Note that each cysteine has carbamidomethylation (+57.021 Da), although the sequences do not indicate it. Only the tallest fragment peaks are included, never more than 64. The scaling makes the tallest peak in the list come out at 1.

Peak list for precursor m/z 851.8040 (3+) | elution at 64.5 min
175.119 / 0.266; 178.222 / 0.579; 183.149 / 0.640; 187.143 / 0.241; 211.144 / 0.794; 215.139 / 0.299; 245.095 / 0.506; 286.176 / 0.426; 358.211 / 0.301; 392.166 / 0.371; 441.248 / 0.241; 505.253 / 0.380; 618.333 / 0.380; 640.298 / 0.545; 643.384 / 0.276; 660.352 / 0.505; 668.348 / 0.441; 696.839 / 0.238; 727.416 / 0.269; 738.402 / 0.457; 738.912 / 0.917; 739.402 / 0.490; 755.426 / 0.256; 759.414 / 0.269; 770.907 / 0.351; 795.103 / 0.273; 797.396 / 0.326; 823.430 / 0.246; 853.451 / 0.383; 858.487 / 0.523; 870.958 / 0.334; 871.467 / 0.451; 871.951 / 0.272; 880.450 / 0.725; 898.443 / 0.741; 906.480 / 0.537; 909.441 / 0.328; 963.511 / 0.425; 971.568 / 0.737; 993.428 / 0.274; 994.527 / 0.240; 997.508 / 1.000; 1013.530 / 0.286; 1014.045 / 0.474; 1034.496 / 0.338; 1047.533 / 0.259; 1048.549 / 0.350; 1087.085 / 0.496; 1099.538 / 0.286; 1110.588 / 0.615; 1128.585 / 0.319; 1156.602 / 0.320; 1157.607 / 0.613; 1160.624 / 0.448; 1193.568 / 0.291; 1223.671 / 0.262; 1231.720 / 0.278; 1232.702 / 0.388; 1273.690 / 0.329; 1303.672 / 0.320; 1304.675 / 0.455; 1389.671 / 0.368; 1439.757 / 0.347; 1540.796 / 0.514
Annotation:
y9	997.51
y8	898.44
y10	1110.59
y17++	906.48
y14	1540.80
y20++	1087.09
y16++ M+1	871.47
y6	668.35
int TLA	286.18
y14++	770.91
y13	1439.76
y16++	870.96
y7	797.40
int PLF	358.21
y19++	1013.53
int PLFTLA	643.38
y22+++	795.10
y11	1223.67
Peptide: VAPLFTLASITTDIIVTEHANQAK 0.99
Error: +2.0 ppm
Bond coverage: 13 of 23
From protein: Ceramide kinase (CERK, Q8TCT0)
Neutral mass: 2552.390 Da
Residues whose order the peaks leave open: V1-A2, P3-L4, T6-L7, S9-I10, T12-D13, H19-K24

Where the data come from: Source species: Homo sapiens. Conditions of this sample: strain: HEK-293T; material: cells; genotype: Flag-CDK4 overexpression; treatment: anti-Flag immunoprecipitation; time: 48 h after transfection; extract: Flag M2-agarose pull-down, SDS-PAGE. The proteins were cleaved with trypsin. Instrument: Orbitrap Fusion Lumos, HCD.